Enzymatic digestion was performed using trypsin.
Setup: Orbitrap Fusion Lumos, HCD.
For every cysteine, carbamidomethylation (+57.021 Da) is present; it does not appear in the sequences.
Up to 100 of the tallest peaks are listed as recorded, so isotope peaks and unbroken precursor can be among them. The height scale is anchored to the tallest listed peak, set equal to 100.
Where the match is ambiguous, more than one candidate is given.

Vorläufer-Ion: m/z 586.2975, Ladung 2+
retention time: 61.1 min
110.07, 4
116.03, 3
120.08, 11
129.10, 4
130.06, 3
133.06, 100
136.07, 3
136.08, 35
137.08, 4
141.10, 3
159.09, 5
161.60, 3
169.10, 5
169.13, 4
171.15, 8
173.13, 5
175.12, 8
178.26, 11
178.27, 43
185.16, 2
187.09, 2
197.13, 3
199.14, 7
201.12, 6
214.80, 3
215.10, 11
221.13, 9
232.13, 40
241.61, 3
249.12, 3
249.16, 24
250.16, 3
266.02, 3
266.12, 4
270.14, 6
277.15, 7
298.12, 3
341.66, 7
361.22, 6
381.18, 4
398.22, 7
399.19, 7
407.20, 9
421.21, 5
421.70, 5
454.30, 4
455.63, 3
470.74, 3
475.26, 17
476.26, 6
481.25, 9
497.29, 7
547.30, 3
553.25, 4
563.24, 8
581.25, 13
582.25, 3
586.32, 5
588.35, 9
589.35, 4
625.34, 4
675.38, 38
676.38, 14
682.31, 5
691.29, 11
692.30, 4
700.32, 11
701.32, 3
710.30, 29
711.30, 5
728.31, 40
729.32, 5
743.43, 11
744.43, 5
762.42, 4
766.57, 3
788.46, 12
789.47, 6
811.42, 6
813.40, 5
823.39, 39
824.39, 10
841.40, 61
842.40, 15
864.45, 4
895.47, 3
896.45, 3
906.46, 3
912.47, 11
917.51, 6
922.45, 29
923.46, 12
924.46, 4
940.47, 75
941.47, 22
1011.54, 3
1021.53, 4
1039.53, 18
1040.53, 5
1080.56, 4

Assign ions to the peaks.
y1 133.06, y2 232.13, b4 581.25, b5 728.31, b6 841.40, b6 2+ 421.21, b7 940.47, b7 2+ 470.74, b8 1039.53, y1-NH3 116.03, y2-NH3 215.10, b2-H2O 298.12, b4-H2O 563.24, b5-H2O 710.30, b6-H2O 823.39, b7-H2O 922.45, b8-H2O 1021.53, a4 553.25, a5 700.32, a6 813.40, a7 912.47, a8 1011.54, int. VV-CO 171.15, int. VV 199.14, int. QH 266.12, int. HFL 398.22, int. HFLV 497.29, immonium H 110.07, immonium F 120.08, immonium W 159.09, b6 2+ 13C 421.70, b4 13C 582.25, a5 13C 701.32, b5-H2O 13C 711.30, b5 13C 729.32, b6-H2O 13C 824.39, b6 13C 842.40, b7-H2O 13C 923.46, b7-H2O 13C2 924.46, b7 13C 941.47, b8 13C 1040.53

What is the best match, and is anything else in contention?
* EWQHFLVVN, 99%

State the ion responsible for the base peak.
m/z 133.06 is y1: the last residue (N), charge 1+.

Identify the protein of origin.
Phosphatidylethanolamine-binding protein 1 (PEBP1, A0A2I3M4D9, Papio anubis), residues 83 to 91.

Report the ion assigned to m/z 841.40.
m/z 841.40: b6, the first 6 residues (EWQHFL), charge 1+.

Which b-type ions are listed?
b4, b5, b6, b7 and b8.